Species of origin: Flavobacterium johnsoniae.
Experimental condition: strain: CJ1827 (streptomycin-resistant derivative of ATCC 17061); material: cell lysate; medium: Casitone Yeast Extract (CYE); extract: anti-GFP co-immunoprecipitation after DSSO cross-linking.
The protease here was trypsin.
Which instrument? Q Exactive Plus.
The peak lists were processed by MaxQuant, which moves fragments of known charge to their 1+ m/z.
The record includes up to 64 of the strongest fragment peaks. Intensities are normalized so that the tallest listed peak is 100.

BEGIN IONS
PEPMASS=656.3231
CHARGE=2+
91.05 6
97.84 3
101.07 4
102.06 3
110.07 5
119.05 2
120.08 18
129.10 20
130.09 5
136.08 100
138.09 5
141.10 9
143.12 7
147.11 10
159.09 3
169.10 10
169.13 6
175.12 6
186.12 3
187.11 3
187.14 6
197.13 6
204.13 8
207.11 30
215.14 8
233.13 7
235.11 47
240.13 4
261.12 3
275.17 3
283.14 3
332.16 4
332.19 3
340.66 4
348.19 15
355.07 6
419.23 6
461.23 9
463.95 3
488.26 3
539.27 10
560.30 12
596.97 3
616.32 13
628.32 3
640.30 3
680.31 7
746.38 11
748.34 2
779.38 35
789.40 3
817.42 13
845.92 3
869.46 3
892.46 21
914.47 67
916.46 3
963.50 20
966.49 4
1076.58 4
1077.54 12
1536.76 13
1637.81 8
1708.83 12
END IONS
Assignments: 147.11 y1, 275.17 y3, 461.23 y4, 560.30 y5, 746.38 y6, 817.42 y7, 914.47 y8, 1077.54 y9, 539.27 y9 2+, 235.11 b2, 129.10 y1-H2O, 130.09 y1-NH3, 207.11 a2, 141.10 int. PA-CO, 169.10 int. PA, 233.13 int. YP-CO, 261.12 int. YP, 332.16 int. AYP, 136.08 Y immonium, 159.09 W immonium
Ranked matches:
- YAYPAWVE[Carbamidomethyl]GAK (confidence 50%)
- YAYPAWVEGAK[Carbamidomethyl] (confidence 10%)
- YAYPAWVE[Carbamidomethyl]AGK (confidence 5%)
- anything else (confidence 35%)
Observed mass: 1310.632 Da